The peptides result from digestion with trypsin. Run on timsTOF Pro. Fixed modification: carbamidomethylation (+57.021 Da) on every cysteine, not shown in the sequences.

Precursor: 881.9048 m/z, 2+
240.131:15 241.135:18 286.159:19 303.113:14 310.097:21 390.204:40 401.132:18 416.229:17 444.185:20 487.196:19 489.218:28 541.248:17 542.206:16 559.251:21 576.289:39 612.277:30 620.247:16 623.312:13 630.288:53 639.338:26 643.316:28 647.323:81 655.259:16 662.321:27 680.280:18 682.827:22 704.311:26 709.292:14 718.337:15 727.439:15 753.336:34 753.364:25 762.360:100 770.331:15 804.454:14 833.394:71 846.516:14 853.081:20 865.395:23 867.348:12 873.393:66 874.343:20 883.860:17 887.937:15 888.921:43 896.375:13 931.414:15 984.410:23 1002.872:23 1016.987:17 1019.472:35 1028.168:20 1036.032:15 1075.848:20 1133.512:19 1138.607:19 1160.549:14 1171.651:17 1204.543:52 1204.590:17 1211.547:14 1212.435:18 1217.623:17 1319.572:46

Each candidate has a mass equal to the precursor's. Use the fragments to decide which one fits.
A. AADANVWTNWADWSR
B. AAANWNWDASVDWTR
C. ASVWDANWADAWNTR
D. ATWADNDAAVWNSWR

It is C, ASVWDANWADAWNTR. Match counts for b and y ions: 1 for A, 1 for B, 12 for C and 0 for D.

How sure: high, 99%
What each peak is: y3+ = 390.204, y4+ = 576.289, y5+ = 647.323, y6+ = 762.360, y7+ = 833.394, y8+ = 1019.472, y9+ = 1133.512, y10+ = 1204.543, y11+ = 1319.572, y12++ = 753.336, b5+ = 559.251, b6+ = 630.288, b3-H2O+ = 240.131, b5-H2O+ = 541.248, b6-H2O+ = 612.277, b9-NH3+ = 984.410, p-NH3++ = 873.393, WADA internal = 444.185, WDAN internal = 487.196